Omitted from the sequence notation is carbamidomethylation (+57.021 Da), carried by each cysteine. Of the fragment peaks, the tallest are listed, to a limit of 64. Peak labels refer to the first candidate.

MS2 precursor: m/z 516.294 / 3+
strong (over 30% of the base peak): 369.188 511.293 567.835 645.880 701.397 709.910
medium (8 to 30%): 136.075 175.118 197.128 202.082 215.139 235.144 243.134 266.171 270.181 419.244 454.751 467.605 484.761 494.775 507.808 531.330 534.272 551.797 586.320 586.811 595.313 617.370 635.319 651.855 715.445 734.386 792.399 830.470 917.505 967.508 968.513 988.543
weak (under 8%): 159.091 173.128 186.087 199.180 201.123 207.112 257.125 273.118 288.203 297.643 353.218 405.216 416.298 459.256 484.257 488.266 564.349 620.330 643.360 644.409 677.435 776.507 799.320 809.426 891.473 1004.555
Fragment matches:
| m/z | ion |
|---|---|
| 175.12 | y1 +R |
| 266.17 | y4^2 +VTR |
| 809.43 | y6 +YD |
| 405.22 | y6^2 |
| 454.75 | y7^2 +V |
| 511.29 | y8^2 +L |
| 567.84 | y9^2 +I |
| 617.37 | y10^2 +V |
| 645.88 | y11^2 +G |
| 709.91 | y12^2 +Q |
| 257.13 | b3 +GAQ |
| 792.40 | y6-17 |
| 891.47 | y7-17 |
| 1004.56 | y8-17 |
| 701.40 | y12-17^2 |
| 173.13 | int. VT-28 |
| 186.09 | int. QG |
| 201.12 | int. VT |
| 270.18 | int. GVI |
| 136.08 | imm. Y |
Putative IDs:
1. GAQGVILVYDVTRR | 0.99
Formula: C68H115N21O20
Calculated monoisotopic mass: 1545.8627 Da
Matched intensity: 44%
Cleavages seen: 9 of 13
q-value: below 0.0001
Protein: Ras-related protein Rab-18 (RAB18, Q9NP72)
Order not fixed by the main ion series: G1-A2, Y9-D10, V11-R13

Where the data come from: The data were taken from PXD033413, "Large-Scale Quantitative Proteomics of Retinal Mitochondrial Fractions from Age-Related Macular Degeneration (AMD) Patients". The sample was sourced from Homo sapiens. Conditions of this sample: material: retinal pigment epithelium, organelle-enriched fraction; clinical group: early AMD (Minnesota Grading System stage 2). Protein digestion was performed with trypsin. MS/MS acquired on Orbitrap Fusion Lumos.